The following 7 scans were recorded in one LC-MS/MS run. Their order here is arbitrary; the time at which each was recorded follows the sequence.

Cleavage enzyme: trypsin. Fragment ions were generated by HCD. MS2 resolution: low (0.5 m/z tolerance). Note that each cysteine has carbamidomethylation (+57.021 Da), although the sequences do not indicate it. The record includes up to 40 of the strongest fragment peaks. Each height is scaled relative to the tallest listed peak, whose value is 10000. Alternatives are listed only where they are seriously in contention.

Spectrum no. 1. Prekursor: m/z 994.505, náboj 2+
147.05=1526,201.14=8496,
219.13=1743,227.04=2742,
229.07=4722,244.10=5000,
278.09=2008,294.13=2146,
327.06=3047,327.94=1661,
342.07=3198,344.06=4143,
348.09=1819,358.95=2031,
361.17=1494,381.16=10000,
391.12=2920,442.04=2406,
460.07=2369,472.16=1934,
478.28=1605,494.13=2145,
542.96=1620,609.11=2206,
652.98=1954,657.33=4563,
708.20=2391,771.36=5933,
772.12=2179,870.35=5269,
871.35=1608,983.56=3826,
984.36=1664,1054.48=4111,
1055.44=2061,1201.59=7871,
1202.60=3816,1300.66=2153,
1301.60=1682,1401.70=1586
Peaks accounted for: [(147.05, "y1 +K"), (294.13, "y2 +F"), (381.16, "y3 +S"), (494.13, "y4 +I"), (657.33, "y5 +Y"), (771.36, "y6 +N"), (870.35, "y7 +V"), (983.56, "y8 +L"), (1054.48, "y9 +A"), (1201.59, "y10 +F"), (1300.66, "y11 +V"), (1401.70, "y12 +T"), (229.07, "b2 +DL"), (344.06, "b3 +D"), (472.16, "b4 +Q"), (201.14, "a2"), (871.35, "y7 iso1"), (984.36, "y8 iso1"), (1055.44, "y9 iso1"), (1202.60, "y10 iso1"), (1301.60, "y11 iso1")]
Candidate sequences:
* DLDQDTVFALVNYISFK - 0.99
Elution time: 101.7 minutes

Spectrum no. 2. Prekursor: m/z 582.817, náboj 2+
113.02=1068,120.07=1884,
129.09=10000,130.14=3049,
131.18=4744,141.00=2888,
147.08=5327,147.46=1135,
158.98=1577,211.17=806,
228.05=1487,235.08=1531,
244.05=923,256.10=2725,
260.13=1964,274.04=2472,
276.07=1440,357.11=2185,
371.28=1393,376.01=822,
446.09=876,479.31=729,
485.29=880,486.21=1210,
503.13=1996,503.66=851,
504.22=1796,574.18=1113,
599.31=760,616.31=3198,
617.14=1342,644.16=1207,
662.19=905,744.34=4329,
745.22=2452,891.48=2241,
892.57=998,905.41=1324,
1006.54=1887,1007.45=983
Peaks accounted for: [(147.08, "y1 +K"), (260.13, "y2 +L"), (503.13, "y4 +NE"), (616.31, "y5 +L"), (744.34, "y6 +K"), (891.48, "y7 +F"), (1006.54, "y8 +D"), (503.66, "y8++"), (158.98, "b2 +GT"), (274.04, "b3 +D"), (662.19, "b6 +FKL"), (905.41, "b8 +NE"), (129.09, "y1-H2O"), (485.29, "y4-H2O"), (486.21, "y4-NH3"), (599.31, "y5-NH3"), (141.00, "b2-H2O"), (256.10, "b3-H2O"), (131.18, "a2"), (120.07, "imm F"), (617.14, "y5 iso1"), (745.22, "y6 iso1"), (892.57, "y7 iso1"), (1007.45, "y8 iso1")]
Candidate sequences:
* GTDFKLNELK - 0.99
Elution time: 41.7 minutes

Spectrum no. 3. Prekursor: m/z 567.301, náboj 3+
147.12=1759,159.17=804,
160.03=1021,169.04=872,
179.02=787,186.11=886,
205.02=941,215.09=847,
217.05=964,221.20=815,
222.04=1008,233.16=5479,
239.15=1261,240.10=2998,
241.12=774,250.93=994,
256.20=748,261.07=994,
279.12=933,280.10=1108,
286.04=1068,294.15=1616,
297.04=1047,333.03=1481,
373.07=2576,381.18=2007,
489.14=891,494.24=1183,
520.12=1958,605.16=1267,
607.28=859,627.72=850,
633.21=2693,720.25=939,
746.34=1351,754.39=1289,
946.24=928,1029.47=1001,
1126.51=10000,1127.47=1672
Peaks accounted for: [(147.12, "y1 +K"), (294.15, "y2 +F"), (381.18, "y3 +S"), (494.24, "y4 +L"), (607.28, "y5 +L"), (754.39, "y6 +F"), (1029.47, "y8 +CD"), (1126.51, "y9 +P"), (627.72, "y10++ +K"), (720.25, "y12++ +GQ"), (261.07, "b2 +LF"), (233.16, "a2"), (1127.47, "y9 iso1")]
Candidate sequences:
* LFGQKPCDFLLSFK - 0.99
Elution time: 74.2 minutes

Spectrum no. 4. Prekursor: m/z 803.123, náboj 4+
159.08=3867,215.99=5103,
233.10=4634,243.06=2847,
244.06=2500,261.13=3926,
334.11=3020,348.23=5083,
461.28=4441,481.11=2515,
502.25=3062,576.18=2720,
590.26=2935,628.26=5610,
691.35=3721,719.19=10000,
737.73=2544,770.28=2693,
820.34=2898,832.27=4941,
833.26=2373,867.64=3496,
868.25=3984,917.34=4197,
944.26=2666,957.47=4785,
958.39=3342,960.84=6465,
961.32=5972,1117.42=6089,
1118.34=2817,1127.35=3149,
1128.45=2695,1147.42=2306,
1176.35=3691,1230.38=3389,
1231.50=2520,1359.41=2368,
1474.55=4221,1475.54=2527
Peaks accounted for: [(261.13, "y2 +NK"), (348.23, "y3 +S"), (461.28, "y4 +L"), (590.26, "y5 +E"), (691.35, "y6 +T"), (820.34, "y7 +E"), (957.47, "y8 +H"), (1117.42, "y9 +C"), (1230.38, "y10 +I"), (1474.55, "y12 +DE"), (737.73, "y12++"), (243.06, "b2 +KN"), (502.25, "b5 +SGD"), (719.19, "b7 +GC"), (832.27, "b8 +L"), (961.32, "b9 +E"), (481.11, "b9++"), (1176.35, "b11 +SQ"), (1127.35, "b20++"), (944.26, "b9-NH3"), (868.25, "b16++ or y14++"), (917.34, "y15++ or b24+++"), (960.84, "y16++ or y25+++"), (1359.41, "y11 or b13-NH3"), (833.26, "b8 iso1"), (958.39, "y8 iso1"), (1118.34, "y9 iso1"), (1231.50, "y10 iso1")]
Candidate sequences:
* KNSGDGCLESQLSVFLDEICHETELSNK - 0.99
Elution time: 90.3 minutes

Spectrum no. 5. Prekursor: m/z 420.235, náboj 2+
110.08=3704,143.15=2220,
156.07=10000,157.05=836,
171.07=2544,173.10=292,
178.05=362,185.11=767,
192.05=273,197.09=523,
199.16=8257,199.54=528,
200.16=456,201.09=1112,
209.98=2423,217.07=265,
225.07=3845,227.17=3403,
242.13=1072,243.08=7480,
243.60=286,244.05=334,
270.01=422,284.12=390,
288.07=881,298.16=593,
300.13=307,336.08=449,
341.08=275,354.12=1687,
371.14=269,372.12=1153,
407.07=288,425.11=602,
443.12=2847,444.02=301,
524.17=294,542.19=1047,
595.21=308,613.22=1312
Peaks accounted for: [(156.07, "y1 +H"), (243.08, "y2 +S"), (372.12, "y3 +E"), (443.12, "y4 +A"), (542.19, "y5 +V"), (613.22, "y6 +A"), (227.17, "b2 +LL"), (298.16, "b3 +A"), (225.07, "y2-H2O"), (354.12, "y3-H2O"), (425.11, "y4-H2O"), (524.17, "y5-H2O"), (595.21, "y6-H2O"), (199.16, "a2"), (110.08, "imm H"), (444.02, "y4 iso1")]
Candidate sequences:
* LLAVAESH - 0.99
Elution time: 32.4 minutes

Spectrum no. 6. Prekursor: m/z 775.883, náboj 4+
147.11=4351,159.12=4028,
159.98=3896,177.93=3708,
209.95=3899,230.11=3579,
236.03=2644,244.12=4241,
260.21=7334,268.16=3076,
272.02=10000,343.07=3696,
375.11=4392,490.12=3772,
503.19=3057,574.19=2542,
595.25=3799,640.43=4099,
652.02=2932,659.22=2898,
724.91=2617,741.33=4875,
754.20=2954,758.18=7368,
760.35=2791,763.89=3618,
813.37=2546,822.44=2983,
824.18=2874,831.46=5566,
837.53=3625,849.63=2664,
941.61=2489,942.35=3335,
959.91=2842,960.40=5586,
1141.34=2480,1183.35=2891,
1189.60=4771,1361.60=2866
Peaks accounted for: [(147.11, "y1 +K"), (260.21, "y2 +L"), (375.11, "y3 +D"), (503.19, "y4 +K"), (574.19, "y5 +A"), (760.35, "y6 +W"), (831.46, "y7 +A"), (960.40, "y8 +E"), (1189.60, "y10 +ND"), (595.25, "y10++"), (959.91, "y17++"), (640.43, "y17+++"), (272.02, "b3 +GDV"), (343.07, "b4 +A"), (490.12, "b5 +F"), (763.89, "b14++"), (813.37, "y7-H2O"), (754.20, "b14-H2O++"), (244.12, "a3"), (159.12, "imm W")]
Candidate sequences:
* GDVAFVKHQTVTQNTNGNNDEAWAKDLK - 0.99
Elution time: 45.1 minutes

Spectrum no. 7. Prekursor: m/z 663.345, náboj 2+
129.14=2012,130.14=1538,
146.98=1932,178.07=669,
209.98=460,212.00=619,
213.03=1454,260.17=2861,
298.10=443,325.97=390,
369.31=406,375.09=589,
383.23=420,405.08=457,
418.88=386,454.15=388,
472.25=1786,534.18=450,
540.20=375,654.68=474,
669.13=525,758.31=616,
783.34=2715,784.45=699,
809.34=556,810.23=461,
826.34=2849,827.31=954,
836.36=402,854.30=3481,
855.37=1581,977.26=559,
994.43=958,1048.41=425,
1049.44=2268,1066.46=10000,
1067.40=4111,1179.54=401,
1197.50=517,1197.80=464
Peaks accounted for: [(146.98, "y1 +K"), (260.17, "y2 +L"), (375.09, "y3 +D"), (472.25, "y4 +P"), (758.31, "y7 +TNA"), (669.13, "b6"), (783.34, "b7 +N"), (854.30, "b8 +A"), (1066.46, "b10 +PD"), (1179.54, "b11 +L"), (454.15, "y4-H2O"), (836.36, "b8-H2O"), (1048.41, "b10-H2O"), (1049.44, "b10-NH3"), (540.20, "a5"), (826.34, "a8"), (129.14, "a1 or y1-H2O"), (784.45, "b7 iso1"), (855.37, "b8 iso1"), (1067.40, "b10 iso1")]
Candidate sequences:
* RPQGETNAPDLK - 0.99
Elution time: 22.9 minutes